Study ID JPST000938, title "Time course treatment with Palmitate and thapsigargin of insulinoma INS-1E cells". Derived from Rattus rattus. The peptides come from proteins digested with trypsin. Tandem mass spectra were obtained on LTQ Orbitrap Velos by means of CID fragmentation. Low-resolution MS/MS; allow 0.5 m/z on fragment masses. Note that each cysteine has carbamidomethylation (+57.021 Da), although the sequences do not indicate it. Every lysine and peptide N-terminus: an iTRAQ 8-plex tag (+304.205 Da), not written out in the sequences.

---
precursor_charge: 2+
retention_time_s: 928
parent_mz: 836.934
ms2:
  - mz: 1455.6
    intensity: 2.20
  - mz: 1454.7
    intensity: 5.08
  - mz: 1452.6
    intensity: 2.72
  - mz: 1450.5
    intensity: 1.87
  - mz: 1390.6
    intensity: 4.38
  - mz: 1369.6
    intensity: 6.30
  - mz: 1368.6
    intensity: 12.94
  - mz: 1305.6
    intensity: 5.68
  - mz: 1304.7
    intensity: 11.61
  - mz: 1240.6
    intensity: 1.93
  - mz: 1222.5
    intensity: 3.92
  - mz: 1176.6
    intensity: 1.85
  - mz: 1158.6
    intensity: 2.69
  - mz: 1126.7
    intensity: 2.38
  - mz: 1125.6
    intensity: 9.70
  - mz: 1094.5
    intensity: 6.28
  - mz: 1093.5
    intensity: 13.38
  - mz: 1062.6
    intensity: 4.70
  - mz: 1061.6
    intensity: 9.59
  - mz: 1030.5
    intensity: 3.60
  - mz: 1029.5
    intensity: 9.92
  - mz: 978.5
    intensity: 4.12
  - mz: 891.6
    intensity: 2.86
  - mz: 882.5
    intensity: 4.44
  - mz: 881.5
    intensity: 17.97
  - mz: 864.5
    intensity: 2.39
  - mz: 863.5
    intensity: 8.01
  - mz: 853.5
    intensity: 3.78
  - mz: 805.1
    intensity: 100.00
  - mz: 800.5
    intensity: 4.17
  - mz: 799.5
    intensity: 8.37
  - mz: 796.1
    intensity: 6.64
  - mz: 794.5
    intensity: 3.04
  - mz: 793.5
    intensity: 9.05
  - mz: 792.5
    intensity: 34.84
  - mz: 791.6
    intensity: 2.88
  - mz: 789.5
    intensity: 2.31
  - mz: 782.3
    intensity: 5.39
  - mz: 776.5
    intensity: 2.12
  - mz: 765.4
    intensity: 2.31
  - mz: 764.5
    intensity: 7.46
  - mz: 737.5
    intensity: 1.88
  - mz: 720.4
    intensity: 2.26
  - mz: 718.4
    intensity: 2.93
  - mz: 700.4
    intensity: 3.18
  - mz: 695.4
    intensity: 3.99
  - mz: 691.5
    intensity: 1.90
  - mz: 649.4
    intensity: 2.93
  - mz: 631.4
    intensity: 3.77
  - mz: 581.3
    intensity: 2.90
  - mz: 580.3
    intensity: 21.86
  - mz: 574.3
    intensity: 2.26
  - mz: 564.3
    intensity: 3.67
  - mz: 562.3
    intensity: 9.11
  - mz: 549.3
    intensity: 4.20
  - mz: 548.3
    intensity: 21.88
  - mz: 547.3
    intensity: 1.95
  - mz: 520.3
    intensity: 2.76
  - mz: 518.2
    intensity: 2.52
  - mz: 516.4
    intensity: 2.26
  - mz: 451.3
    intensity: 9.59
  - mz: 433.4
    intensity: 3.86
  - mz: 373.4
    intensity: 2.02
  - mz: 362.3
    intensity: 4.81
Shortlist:
1. GADM[Oxidation]SVPDEK	0.99
Formula: C56[13C]14H117N17[15N]2O25S; Explained intensity: 45%; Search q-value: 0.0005; Precursor neutral mass: 1671.853 Da; Residues whose order the peaks leave open: A2-D3, M4-S5, P7-D8
Peak assignments: 362.3 -> b1; 451.3 -> y1; 520.3 -> a3; 548.3 -> b3; 549.3 -> b3 isotope; 562.3 -> y2-H2O; 580.3 -> y2; 581.3 -> y2 isotope; 764.5 -> b5-H2O; 765.4 -> b5-H2O isotope; 782.3 -> b5; 792.5 -> y4; 793.5 -> y4 isotope; 853.5 -> a6; 863.5 -> b6-H2O; 864.5 -> b6-H2O isotope; 881.5 -> b6; 882.5 -> b6 isotope; 891.6 -> y5; 1093.5 -> b8; 1094.5 -> b8 isotope; 1125.6 -> y7; 1126.7 -> y7 isotope; 1222.5 -> b9